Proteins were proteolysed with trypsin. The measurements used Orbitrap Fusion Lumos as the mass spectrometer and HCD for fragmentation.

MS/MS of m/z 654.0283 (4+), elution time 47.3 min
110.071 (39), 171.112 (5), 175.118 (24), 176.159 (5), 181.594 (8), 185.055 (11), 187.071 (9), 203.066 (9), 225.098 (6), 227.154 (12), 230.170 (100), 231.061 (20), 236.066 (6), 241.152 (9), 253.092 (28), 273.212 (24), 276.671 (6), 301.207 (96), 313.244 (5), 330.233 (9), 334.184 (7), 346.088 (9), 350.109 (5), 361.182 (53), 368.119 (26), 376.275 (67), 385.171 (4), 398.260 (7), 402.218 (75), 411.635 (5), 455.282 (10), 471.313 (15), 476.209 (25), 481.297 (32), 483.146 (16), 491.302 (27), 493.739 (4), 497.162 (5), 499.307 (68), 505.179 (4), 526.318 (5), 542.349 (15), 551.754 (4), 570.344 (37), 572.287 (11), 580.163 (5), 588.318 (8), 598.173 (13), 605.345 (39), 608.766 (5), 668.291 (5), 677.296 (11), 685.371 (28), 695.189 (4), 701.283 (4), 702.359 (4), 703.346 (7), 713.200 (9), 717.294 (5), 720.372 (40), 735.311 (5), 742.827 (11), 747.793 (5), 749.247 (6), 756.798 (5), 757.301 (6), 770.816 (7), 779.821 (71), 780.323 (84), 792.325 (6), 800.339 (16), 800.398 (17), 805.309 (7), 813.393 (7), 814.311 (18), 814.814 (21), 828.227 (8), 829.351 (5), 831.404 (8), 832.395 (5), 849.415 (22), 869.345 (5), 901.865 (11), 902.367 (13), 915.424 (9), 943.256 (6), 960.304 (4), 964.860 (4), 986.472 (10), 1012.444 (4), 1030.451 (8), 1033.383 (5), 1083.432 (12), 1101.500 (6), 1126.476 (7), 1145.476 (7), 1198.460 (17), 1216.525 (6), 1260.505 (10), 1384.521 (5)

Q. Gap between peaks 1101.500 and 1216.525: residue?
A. The gap comes to 115.025. The residue that fits is aspartate (D), residue mass 115.027.

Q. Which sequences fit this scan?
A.
1. (tmt)-APTADDDDDDHDDHEDNDK(tmt) | very strong, 99%

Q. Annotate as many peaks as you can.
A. 110.071 -> imm(H), 187.071 -> int AD, 203.066 -> int DD-CO, 225.098 -> int DH-CO, 230.170 -> tag ion, 231.061 -> int DD, 253.092 -> int DH, 273.212 -> a1, 301.207 -> b1, 346.088 -> int DDD, 368.119 -> int DDH, 376.275 -> y1, 385.171 -> int PTAD, 398.260 -> b2, 471.313 -> a3, 481.297 -> b3-H2O, 483.146 -> int DDDH, 491.302 -> y2, 493.739 -> y6²⁺, 497.162 -> int DDHE, 499.307 -> b3, 505.179 -> int HDDH, 542.349 -> a4, 570.344 -> b4, 588.318 -> y3-NH3, 605.345 -> y3, 608.766 -> y8²⁺, 668.291 -> y9-H2O²⁺, 677.296 -> y9²⁺, 685.371 -> b5, 702.359 -> y4-H2O, 703.346 -> y4-NH3, 720.372 -> y4, 747.793 -> b12-H2O²⁺, 756.798 -> b12²⁺, 757.301 -> b12²⁺ M+1, 792.325 -> y11²⁺, 800.398 -> b6, 805.309 -> b13-H2O²⁺, 814.311 -> b13²⁺, 814.814 -> b13²⁺ M+1, 831.404 -> y5-H2O, 832.395 -> y5-NH3, 849.415 -> y5, 915.424 -> b7, 964.860 -> y14²⁺, 986.472 -> y6, 1012.444 -> b8-H2O, 1030.451 -> b8, 1101.500 -> y7, 1145.476 -> b9, 1216.525 -> y8, 1260.505 -> b10

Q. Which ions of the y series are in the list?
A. y1, y2, y3, y4, y5, y6, y7, y8, y9, y11 and y14.